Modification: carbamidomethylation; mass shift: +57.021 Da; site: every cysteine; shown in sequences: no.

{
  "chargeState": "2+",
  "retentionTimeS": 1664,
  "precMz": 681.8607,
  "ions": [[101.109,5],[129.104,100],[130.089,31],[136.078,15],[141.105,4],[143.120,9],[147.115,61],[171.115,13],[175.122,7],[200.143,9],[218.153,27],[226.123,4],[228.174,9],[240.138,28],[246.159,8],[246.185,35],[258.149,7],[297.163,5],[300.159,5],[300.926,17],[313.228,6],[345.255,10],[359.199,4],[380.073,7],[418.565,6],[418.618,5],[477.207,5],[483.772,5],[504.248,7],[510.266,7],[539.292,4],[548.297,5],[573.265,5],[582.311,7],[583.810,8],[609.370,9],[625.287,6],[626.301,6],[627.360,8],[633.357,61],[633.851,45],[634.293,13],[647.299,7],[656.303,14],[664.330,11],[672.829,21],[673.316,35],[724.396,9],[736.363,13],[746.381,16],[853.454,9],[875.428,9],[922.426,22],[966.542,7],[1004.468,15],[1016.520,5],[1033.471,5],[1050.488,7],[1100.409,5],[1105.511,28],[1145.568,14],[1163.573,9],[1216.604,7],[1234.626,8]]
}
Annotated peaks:
ion	m/z
a1	101.109
y1-H2O	129.104
y1-NH3	130.089
imm(Y)	136.078
y1	147.115
b2	200.143
y2	218.153
b3	313.228
y4	510.266
b6	627.360
y6	736.363
b8	853.454
y8	922.426
b9	1016.520
y9-NH3	1033.471
y9	1050.488
b10	1145.568
y10	1163.573
b11	1216.604
Best match: KALQGEPEYEAK, probability 99%
PTMs: none
Formula: C60H95N15O21
Monoisotopic mass: 1361.6827 Da
Mass error: +17.7 ppm
Share of listed intensity explained: 40%
Bonds covered: 8 of 11
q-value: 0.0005
Protein's organism: Brochothrix thermosphacta
Cleavage: one end was not made by the enzyme

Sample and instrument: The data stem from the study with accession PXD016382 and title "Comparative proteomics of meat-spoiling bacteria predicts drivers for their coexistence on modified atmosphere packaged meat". enzyme=trypsin. MS/MS on Q Exactive HF-X, fragmentation by HCD.